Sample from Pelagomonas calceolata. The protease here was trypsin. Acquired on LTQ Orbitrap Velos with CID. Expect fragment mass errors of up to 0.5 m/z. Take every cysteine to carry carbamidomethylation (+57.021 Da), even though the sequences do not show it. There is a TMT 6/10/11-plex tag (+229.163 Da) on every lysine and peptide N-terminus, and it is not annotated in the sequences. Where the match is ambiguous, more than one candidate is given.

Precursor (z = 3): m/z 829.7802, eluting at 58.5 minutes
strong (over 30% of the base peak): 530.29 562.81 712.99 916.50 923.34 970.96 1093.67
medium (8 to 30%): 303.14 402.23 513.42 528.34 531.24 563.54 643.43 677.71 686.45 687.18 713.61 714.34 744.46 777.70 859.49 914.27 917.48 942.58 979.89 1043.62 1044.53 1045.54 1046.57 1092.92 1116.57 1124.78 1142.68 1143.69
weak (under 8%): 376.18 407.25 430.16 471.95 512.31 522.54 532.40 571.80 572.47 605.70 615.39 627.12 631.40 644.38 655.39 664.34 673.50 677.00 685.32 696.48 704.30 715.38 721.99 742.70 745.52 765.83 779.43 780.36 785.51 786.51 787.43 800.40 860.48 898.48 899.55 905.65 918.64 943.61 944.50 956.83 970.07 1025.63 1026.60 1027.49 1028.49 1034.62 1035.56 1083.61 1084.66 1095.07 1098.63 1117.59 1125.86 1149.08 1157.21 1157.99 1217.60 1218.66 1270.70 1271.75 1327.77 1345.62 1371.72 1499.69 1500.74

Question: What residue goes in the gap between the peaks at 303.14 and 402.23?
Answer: It works out to 99.09, which fits valine (V) (residue mass 99.07).

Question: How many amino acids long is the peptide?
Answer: Number of residues: 21.

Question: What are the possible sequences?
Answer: QAVSVVETVQTAEGDTIQVQR (confident)

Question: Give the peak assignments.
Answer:
530.29: y4
712.99: b12-H2O 2+
923.34: b16 2+
916.50: y8
686.45: b11 2+ or a5
1045.54: y9
1142.68: b9
402.23: y3
914.27: b16-H2O 2+
917.48: y8 13C
531.24: y4 13C
777.70: b13-H2O 2+
1043.62: b8
1092.92: b19 2+
643.43: y5
1046.57: y9 13C
942.58: b7
859.49: y7
1143.69: b9 13C
1116.57: y10
744.46: y6
303.14: y2
1044.53: b8 13C
528.34: b3
898.48: y8-H2O
1270.70: b10
786.51: b13 2+
1027.49: y9-H2O
1025.63: b8-H2O
745.52: y6 13C
1217.60: y11
696.48: b5-H2O
1157.21: b20 2+
644.38: y5 13C
673.50: y12 2+
943.61: b7 13C
860.48: y7 13C
1117.59: y10 13C
615.39: b4
1371.72: b11
1271.75: b10 13C
512.31: y4-H2O
721.99: b12 2+
1218.66: y11 13C
1345.62: y12

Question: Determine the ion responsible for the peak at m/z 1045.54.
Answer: m/z 1045.54 is identified as y9, representing the last 9 residues (EGDTIQVQR), charge 1+.